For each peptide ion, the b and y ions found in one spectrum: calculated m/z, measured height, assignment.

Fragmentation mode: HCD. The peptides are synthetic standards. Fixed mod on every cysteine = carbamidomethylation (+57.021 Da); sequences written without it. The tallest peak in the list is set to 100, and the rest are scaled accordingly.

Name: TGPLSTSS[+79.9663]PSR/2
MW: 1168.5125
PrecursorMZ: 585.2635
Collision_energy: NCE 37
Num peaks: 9
159.076 19 b2+
175.119 31 y1+
256.129 100 b3+
369.213 10 b4+
456.245 5 b5+
526.202 4 y4+
613.234 5 y5+
714.282 10 y6+
801.314 33 y7+

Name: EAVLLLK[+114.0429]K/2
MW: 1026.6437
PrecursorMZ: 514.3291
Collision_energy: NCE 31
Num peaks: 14
147.113 8 y1+
201.087 55 b2+
300.155 31 b3+
308.213 2 y4++
364.755 4 y5++
389.251 51 y2+
413.239 7 b4+
414.289 1 y6++
502.335 83 y3+
526.324 2 b5+
615.419 100 y4+
728.503 86 y5+
827.571 26 y6+
898.608 3 y7+

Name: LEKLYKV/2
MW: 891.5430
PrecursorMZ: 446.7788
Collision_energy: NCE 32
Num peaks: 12
118.086 51 y1+
243.134 47 b2+
246.181 100 y2+
325.715 17 y5++
371.229 40 b3+
388.239 13 b6++
409.245 54 y3+
484.313 41 b4+
522.329 39 y4+
647.376 26 b5+
650.424 85 y5+
779.466 61 y6+

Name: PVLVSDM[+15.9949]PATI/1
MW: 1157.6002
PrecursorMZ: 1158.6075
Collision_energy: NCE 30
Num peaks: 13
197.128 41 b2+
233.150 10 y2+
310.213 100 b3+
401.239 78 y4+
409.281 45 b4+
496.313 18 b5+
548.275 21 y5+
611.340 62 b6+
758.375 47 b7+
849.402 5 y8+
926.465 12 b9+
962.486 6 y9+
1027.513 7 b10+

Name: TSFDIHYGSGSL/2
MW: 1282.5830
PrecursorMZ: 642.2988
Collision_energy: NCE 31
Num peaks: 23
110.071 17 H immonium
132.102 63 y1+
189.087 100 b2+
219.134 50 y2+
276.155 5 y3+
336.155 2 b3+
363.187 4 y4+
420.209 4 y5+
451.182 23 b4+
548.259 6 y10++
564.266 5 b5+
583.272 26 y6+
701.325 21 b6+
720.331 50 y7+
833.415 42 y8+
864.389 17 b7+
921.410 9 b8+
948.442 54 y9+
1008.442 9 b9+
1065.464 15 b10+
1095.510 78 y10+
1152.496 15 b11+
1182.543 19 y11+

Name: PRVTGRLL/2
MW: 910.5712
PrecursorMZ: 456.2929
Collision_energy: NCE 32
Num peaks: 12
132.102 37 y1+
245.186 16 y2+
254.161 37 b2+
334.204 89 b6++
353.230 4 b3+
390.746 8 b7++
407.767 23 y7++
454.277 4 b4+
458.309 12 y4+
511.299 7 b5+
559.356 38 y5+
658.425 100 y6+

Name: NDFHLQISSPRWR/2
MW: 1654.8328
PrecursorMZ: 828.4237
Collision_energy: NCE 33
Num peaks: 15
175.119 29 y1+
230.077 7 b2+
361.198 5 y2+
377.146 6 b3+
514.204 20 b4+
627.289 13 b5+
640.355 14 y10++
713.889 100 y11++
755.347 10 b6+
771.402 15 y12++
788.416 12 y6+
901.500 9 y7+
1029.559 11 y8+
1142.643 8 y9+
1279.702 7 y10+